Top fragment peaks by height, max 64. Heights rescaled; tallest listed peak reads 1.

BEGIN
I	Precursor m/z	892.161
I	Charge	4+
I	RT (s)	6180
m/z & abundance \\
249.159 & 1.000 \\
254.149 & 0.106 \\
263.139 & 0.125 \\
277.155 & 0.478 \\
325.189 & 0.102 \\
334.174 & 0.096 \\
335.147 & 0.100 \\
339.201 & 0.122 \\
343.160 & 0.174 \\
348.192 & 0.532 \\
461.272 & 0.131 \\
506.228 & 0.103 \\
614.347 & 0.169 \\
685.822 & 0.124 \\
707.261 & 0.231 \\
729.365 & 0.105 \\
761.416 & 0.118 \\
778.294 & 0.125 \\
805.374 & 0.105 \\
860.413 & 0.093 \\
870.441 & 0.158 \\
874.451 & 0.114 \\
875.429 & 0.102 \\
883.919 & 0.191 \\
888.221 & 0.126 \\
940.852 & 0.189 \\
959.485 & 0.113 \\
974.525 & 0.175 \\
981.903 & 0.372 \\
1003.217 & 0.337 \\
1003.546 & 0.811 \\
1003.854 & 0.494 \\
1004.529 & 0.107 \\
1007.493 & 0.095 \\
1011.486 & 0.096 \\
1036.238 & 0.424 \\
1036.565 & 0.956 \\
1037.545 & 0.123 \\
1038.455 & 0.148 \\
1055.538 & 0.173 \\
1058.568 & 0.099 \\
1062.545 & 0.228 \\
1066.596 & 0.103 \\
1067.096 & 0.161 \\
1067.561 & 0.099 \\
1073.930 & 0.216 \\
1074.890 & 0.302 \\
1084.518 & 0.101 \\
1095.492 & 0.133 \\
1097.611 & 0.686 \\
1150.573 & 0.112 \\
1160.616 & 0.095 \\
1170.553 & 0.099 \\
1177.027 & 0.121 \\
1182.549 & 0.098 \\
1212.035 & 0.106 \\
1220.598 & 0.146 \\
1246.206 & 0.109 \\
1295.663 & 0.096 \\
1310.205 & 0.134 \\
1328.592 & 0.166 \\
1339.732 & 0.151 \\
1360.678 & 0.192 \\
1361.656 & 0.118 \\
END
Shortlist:
  NVEYVAEPIQAYIIPSGDAHQSEYIAPC(+57.02)DC(+57.02)R (probable, 90%)
PTMs: carbamidomethylation on C28 and carbamidomethylation on C30
Calculated monoisotopic mass: 3564.6290 Da
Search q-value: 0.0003
Observed mass: 3564.615 Da
Order not fixed by the main ion series: N1-E3, V5-E7, P8-Q10, A11-I13, P15-H20, Q21-I25, P27-D29, C30-R31
Interpreted peaks: y2 (335.147); b3 (343.160); b4 (506.228); y5 (707.261); y6 (778.294); b7 (805.374); y17++ (981.903); y18++ (1038.455); b20++ (1084.518); y21++ (1212.035)

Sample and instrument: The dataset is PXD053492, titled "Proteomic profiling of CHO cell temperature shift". Sample species: Cricetulus griseus. Sample details: strain: CHO-K1 (monoclonal antibody producing); material: cells; medium: SFM-II; treatment: 37 °C (no shift). The peptides come from proteins digested with trypsin. Setup: Orbitrap Eclipse, HCD.